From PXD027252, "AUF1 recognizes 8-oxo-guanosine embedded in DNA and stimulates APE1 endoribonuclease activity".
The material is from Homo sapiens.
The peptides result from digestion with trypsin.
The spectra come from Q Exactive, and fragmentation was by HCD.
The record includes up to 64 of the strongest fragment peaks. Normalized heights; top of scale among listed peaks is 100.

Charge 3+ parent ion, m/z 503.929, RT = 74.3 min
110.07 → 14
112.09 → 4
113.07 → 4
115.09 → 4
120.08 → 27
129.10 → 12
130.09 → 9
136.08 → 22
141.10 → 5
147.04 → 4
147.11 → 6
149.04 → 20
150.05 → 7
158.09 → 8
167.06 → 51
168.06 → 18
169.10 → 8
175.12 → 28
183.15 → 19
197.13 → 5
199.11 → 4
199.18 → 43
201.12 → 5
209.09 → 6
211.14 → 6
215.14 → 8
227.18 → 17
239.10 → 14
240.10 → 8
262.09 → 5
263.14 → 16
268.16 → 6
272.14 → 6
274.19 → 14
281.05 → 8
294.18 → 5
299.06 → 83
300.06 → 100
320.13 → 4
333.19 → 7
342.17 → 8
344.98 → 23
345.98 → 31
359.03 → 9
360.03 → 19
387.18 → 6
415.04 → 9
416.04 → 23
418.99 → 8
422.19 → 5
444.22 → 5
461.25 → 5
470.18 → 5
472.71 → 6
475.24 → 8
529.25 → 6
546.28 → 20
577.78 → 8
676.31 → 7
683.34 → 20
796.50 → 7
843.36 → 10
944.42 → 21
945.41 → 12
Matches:
1) LLEPITC(cam)HAWNR, probability 0.99
Calculated monoisotopic mass: 1508.7558 Da
Matched intensity: 26%
Cleavages seen: 9 of 11
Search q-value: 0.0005
From protein: Actin-related protein 2/3 complex subunit 1A (ARPC1A, Q92747)
Protein's organism: Homo sapiens
Observed mass: 1508.765 Da
Specificity: one end was not made by the enzyme
Assigned peaks: 110.07 is immonium H, 112.09 is immonium R-NH3, 158.09 is y1-NH3, 175.12 is y1, 199.18 is a2, 227.18 is b2, 272.14 is y2-NH3, 342.17 is y5++, 422.19 is y6++, 470.18 is TC(cam)HA internal, 472.71 is y7++, 475.24 is y3, 529.25 is y8++, 546.28 is y4, 577.78 is y9++, 683.34 is y5, 843.36 is y6, 944.42 is y7